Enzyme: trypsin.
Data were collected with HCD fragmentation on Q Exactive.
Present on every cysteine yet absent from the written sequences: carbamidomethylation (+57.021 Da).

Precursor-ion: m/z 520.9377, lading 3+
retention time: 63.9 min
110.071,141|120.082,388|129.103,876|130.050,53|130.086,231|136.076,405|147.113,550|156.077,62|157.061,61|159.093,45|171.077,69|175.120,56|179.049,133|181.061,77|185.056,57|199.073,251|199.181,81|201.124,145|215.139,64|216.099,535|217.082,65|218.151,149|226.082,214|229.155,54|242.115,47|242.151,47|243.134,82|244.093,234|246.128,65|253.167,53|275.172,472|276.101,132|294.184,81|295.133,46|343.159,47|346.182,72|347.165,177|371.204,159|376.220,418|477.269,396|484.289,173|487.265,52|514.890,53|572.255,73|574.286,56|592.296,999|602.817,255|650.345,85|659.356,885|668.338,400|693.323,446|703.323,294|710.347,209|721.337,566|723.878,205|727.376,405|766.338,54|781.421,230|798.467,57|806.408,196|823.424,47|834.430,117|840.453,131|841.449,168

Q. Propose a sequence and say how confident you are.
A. NELRVDLEDTTGAK
Confidence: very strong, 99%

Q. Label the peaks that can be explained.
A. 129.103 y1-H2O, 130.086 y1-NH3, 147.113 y1, 199.073 int(DT-H2O), 201.124 y2-NH3, 215.139 int(EL-CO), 216.099 a2, 217.082 int(DT), 218.151 y2, 226.082 b2-H2O, 243.134 int(EL), 244.093 b2, 275.172 y3, 371.204 int(RVD), 376.220 y4, 477.269 y5, 484.289 int(LRVD), 574.286 y6-H2O, 592.296 y6, 602.817 y11^2+, 650.345 y12-H2O^2+, 659.356 y12^2+, 703.323 y7-H2O, 710.347 b6-NH3, 721.337 y7, 723.878 y13^2+, 727.376 b6, 834.430 y8, 840.453 b7

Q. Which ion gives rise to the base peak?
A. m/z 592.296 is identified as y6, representing the last 6 residues (DTTGAK), charge 1+.